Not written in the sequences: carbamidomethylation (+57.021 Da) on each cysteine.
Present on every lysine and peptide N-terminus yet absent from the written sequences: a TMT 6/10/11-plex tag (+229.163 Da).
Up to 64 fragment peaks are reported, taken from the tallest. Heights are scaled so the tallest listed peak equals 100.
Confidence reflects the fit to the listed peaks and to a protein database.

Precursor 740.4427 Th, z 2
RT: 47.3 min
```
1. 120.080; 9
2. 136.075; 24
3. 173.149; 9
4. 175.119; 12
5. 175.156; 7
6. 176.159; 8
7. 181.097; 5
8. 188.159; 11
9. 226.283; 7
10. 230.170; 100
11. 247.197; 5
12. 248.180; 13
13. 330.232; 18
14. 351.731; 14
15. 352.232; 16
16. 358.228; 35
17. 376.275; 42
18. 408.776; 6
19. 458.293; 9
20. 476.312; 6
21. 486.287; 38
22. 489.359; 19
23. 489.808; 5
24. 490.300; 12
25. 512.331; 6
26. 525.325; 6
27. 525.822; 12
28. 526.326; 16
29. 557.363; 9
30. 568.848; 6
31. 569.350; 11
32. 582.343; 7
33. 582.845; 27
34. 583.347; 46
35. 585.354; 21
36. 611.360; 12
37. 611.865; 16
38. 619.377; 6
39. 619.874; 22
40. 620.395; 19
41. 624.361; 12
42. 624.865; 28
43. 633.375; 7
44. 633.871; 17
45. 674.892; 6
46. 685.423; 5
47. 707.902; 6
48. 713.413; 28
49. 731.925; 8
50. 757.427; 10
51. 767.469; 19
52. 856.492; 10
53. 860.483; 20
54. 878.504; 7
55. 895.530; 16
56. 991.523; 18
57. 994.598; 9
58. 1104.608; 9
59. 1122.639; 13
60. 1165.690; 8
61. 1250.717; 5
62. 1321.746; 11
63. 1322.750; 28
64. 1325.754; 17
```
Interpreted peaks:
120.080,imm(F)
230.170,whole tag
330.232,a1
358.228,b1
376.275,y1
458.293,a2
486.287,b2
489.359,y2
557.363,a3
585.354,b3
620.395,y3
685.423,a4
713.413,b4
731.925,p-NH3++
767.469,y4
860.483,b5
878.504,y5-NH3
895.530,y5
991.523,b6
994.598,y6
1104.608,b7
Top hit: QQVQFMLK
Conf.: confident, 99%
Mods: only the fixed ones | Matched intensity: 46% | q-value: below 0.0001 | Precursor neutral mass: 1478.871 Da | Order not fixed by the main ion series: none

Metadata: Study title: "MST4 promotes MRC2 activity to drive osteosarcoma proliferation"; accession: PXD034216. The sample was obtained from Homo sapiens. Experimental condition: strain: SaOS-2; material: osteosarcoma cells; tmt mix: MST4 overexpression and empty vector control, three replicates each. The proteins underwent trypsin digestion. Instrument = Orbitrap Fusion; fragmentation = HCD.